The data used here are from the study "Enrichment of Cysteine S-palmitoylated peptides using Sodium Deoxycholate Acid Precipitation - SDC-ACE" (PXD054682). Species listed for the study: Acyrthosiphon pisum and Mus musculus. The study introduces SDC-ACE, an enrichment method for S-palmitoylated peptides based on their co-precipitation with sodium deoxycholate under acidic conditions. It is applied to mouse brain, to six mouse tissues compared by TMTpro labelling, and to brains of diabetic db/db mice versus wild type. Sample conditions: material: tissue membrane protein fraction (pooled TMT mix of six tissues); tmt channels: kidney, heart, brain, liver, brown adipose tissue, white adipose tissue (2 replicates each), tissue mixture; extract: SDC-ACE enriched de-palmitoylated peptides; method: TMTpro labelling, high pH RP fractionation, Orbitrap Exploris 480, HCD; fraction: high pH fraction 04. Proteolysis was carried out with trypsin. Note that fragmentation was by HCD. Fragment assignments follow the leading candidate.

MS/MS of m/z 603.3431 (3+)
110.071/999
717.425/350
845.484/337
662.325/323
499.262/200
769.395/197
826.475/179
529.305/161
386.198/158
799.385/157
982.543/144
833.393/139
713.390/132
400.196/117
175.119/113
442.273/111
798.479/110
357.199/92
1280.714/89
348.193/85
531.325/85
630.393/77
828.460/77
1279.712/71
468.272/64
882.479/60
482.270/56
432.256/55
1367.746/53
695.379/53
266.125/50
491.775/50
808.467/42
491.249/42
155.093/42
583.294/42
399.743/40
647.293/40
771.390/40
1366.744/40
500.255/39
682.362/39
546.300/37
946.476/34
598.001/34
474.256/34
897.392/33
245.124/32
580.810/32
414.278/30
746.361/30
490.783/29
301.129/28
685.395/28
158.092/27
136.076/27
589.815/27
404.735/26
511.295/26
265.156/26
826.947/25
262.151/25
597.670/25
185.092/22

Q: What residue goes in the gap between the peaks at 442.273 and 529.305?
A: Gap of 87.032 observed, consistent with residue mass 87.032 for serine (S).

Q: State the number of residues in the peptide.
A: Peptide length = 14 residues.

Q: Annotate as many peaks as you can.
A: 175.12 (y1 +R) | 262.15 (y2 +S) | 432.26 (y4 +AV) | 531.33 (y5 +V) | 630.39 (y6 +V) | 717.43 (y7 +S) | 845.48 (y8 +Q) | 982.54 (y9 +H) | 491.78 (y9^2) | 1279.71 (y12 +PSI) | 1366.74 (y13 +S) | 442.27 (b1 +[TMTpro]-H) | 529.31 (b2 +S) | 265.16 (b2^2) | 713.39 (b4 +PS) | 357.20 (b4^2) | 826.48 (b5 +I) | 482.27 (b6^2 +H) | 546.30 (b7^2 +Q) | 589.82 (b8^2 +S) | 158.09 (y1-17) | 245.12 (y2-17) | 828.46 (y8-17) | 511.30 (b2-18) | 695.38 (b4-18) | 348.19 (b4-18^2) | 808.47 (b5-18) | 404.74 (b5-18^2) | 580.81 (b8-18^2) | 414.28 (a1) | 685.40 (a4) | 798.48 (a5) | 597.67 (precursor-17^3) | 185.09 (internal SP) | 266.13 (internal HQ) | 110.07 (immonium H) | 598.00 (precursor-17^3 13C) | 1280.71 (y12 13C) | 1367.75 (y13 13C)

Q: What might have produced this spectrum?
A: {"[TMTpro]-HSPSIHQSVVAVSR": "99%"}

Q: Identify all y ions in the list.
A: y1, y2, y4, y5, y6, y7, y8, y9, y12 and y13.

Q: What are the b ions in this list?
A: b1, b2, b4, b5, b6, b7 and b8.